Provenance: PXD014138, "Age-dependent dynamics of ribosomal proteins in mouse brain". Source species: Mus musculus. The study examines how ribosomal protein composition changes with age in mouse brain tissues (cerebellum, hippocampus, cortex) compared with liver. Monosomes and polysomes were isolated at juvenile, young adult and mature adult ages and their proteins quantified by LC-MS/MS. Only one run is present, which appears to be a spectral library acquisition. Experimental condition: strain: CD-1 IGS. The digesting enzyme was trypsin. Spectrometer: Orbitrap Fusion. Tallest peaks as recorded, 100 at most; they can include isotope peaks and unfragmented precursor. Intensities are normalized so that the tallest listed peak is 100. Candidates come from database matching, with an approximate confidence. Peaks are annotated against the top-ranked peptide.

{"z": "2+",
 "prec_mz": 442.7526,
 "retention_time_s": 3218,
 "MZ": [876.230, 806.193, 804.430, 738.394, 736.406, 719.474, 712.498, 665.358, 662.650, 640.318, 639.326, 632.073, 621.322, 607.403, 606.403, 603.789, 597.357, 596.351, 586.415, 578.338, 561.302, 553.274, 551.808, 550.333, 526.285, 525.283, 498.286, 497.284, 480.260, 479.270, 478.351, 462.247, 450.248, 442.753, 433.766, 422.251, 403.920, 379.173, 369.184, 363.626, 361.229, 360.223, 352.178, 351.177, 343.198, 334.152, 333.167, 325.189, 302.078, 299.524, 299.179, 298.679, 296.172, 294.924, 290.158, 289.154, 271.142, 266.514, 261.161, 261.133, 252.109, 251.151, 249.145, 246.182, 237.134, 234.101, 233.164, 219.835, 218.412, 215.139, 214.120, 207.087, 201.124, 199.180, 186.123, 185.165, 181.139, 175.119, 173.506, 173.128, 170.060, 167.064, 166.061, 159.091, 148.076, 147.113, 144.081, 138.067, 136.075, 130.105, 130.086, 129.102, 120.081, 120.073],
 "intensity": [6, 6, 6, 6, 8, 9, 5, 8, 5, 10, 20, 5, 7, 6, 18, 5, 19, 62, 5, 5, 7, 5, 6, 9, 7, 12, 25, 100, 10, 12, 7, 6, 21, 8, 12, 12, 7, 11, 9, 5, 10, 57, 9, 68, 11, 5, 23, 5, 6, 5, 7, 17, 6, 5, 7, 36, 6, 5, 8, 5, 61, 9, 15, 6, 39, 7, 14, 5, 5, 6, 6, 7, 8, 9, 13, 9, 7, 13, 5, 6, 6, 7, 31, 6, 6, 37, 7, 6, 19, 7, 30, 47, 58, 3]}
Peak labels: 120.081 is Imm-F; 129.102 is y1-H2O; 130.086 is y1-NH3; 130.105 is y1-H2O isotope; 147.113 is y1; 148.076 is a1; 186.123 is internal NV-CO; 214.120 is internal NV; 237.134 is internal VH; 246.182 is y2; 249.145 is y4²⁺; 252.109 is internal HN; 261.161 is a2; 271.142 is b2-H2O; 289.154 is b2; 290.158 is b2 isotope; 298.679 is y5²⁺; 299.179 is y5²⁺ isotope; 343.198 is y3-NH3; 351.177 is internal VHN; 352.178 is internal VHN isotope; 360.223 is y3; 361.229 is y3 isotope; 442.753 is parent²⁺; 450.248 is internal VHNV; 479.270 is y4-H2O; 480.260 is y4-NH3; 497.284 is y4; 498.286 is y4 isotope; 525.283 is b4; 526.285 is b4 isotope; 596.351 is y5; 597.357 is y5 isotope; 639.326 is b5; 738.394 is b6
Candidates, best first:
1. [Formyl]-FLVHNVK	0.85
2. other	0.15
Mods: formylation on the N-terminus
Chemical formula: C42H65N11O10
Monoisotopic mass: 883.4916 Da
Precursor mass error: -1.1 ppm
Intensity explained: 65%
Bonds covered: 5 of 6
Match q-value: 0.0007
Residues the ladder does not order: F1-L2